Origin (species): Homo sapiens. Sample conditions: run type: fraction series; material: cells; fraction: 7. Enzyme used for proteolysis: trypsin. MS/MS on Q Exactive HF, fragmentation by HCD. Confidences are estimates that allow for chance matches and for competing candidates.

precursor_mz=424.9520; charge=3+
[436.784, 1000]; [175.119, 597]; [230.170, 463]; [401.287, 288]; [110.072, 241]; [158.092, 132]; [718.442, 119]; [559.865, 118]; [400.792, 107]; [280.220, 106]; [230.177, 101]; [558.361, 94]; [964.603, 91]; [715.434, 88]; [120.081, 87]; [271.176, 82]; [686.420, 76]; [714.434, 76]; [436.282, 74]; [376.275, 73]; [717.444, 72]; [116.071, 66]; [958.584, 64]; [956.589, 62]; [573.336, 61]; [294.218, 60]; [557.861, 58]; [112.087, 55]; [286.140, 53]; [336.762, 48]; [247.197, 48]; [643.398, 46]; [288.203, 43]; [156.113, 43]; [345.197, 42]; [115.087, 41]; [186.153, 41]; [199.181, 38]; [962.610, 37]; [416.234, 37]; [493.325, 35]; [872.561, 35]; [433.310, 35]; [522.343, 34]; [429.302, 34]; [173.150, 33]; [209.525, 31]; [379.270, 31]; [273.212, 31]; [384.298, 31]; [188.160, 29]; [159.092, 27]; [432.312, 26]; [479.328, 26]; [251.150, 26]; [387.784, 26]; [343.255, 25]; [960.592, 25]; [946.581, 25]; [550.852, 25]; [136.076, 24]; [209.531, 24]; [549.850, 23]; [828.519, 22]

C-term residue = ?
Residue: arginine (R).

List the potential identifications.
[TMT6plex]-K[TMT6plex]IGDILR
Certainty: 99%

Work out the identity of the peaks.
175.119 (y1 +R) | 288.203 (y2 +L) | 401.287 (y3 +I) | 573.336 (y5 +GD) | 686.420 (y6 +I) | 294.218 (b1^2 +[TMT6plex]-K[TMT6plex]) | 379.270 (b3^2 +IG) | 872.561 (b4 +D) | 436.784 (b4^2) | 493.325 (b5^2 +I) | 158.092 (y1-NH3) | 271.176 (y2-NH3) | 286.140 (internal IGD) | 112.087 (imm R-NH3) | 230.170 (whole tag)

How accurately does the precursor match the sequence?
The calculated m/z equals 424.9516; accordingly, the error equals +0.8 ppm.

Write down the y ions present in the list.
y1, y2, y3, y5 and y6.

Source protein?
Pre-mRNA-processing factor 6 (PRPF6, O94906), residues 925 to 931.

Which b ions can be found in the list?
b1, b3, b4 and b5.